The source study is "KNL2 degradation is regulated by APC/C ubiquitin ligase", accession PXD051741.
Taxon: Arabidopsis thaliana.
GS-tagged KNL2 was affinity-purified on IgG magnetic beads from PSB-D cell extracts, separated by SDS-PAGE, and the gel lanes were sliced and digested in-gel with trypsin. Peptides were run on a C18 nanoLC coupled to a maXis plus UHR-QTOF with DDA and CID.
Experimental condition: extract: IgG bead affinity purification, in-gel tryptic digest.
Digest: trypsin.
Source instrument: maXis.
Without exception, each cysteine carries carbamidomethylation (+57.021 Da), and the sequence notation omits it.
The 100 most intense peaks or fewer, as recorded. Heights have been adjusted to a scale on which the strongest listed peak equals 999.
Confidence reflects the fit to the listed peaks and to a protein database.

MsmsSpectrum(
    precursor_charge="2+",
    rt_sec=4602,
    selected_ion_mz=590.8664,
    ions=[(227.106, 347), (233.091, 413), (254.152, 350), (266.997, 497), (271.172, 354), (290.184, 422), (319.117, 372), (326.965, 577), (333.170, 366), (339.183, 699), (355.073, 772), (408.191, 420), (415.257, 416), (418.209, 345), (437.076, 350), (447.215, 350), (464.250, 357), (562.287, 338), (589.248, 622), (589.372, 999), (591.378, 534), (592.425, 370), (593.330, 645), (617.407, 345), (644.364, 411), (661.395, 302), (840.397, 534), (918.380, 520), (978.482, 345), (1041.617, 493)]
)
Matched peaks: no assignments
Call: none found
Neutral mass: 1179.718 Da